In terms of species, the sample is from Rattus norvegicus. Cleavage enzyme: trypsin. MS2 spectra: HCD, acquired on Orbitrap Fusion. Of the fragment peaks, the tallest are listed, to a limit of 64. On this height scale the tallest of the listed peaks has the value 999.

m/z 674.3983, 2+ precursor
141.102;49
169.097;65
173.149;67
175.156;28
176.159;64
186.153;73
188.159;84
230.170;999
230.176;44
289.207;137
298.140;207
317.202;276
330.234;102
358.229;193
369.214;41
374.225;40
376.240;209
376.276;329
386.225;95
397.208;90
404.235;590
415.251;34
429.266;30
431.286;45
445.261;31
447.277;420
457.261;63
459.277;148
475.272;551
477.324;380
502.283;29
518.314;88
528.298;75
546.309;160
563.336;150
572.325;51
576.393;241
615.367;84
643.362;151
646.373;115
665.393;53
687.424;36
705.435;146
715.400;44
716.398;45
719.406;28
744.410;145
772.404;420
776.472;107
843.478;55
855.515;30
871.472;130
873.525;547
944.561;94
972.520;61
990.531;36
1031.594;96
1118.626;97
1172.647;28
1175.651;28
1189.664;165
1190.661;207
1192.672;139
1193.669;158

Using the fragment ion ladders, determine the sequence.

At charge 2+, a precursor m/z of 674.3983 gives a neutral mass of 1346.782 Da.

y ions, from the C-terminus, starting at water plus a proton (19.018):
y1 376.276: +357.258 = K(+229.16)
y2 477.324: +101.048 = T
y3 576.393: +99.069 = V
y4 705.435: +129.042 = E
y5 776.472: +71.037 = A
y6 873.525: +97.053 = P
y7 944.561: +71.036 = A
y8 1031.594: +87.033 = S
From the last y ion to the intact peptide (MH+): 316.20 = S with the terminal +229.16

b series, read from the N-terminus, beginning at a proton (1.007):
b1 317.202: +316.195 = S with the terminal +229.16
b2 404.235: +87.033 = S
b3 475.272: +71.037 = A
b4 572.325: +97.053 = P
b5 643.362: +71.037 = A
b6 772.404: +129.042 = E
b7 871.472: +99.068 = V
b8 972.520: +101.048 = T
Between the last b ion and the whole peptide (MH+ - H2O): 357.26 = K(+229.16)

The peptide in the match is [TMT6plex]-SSAPAEVTK[TMT6plex], at 1346.781 Da by calculation.

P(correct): 0.99
Fragment ions: 376.276 is y1, 477.324 is y2, 576.393 is y3, 705.435 is y4, 776.472 is y5, 873.525 is y6, 944.561 is y7, 1031.594 is y8, 317.202 is b1, 404.235 is b2, 475.272 is b3, 572.325 is b4, 643.362 is b5, 772.404 is b6, 871.472 is b7, 972.520 is b8, 687.424 is y4-H2O, 855.515 is y6-H2O, 386.225 is b2-H2O, 457.261 is b3-H2O, 289.207 is a1, 376.240 is a2, 447.277 is a3, 615.367 is a5, 744.410 is a6, 843.478 is a7, 665.393 is p-H2O++, 141.102 is AP-CO internal, 169.097 is AP internal, 298.140 is PAE internal, 397.208 is PAEV internal, 230.170 is whole tag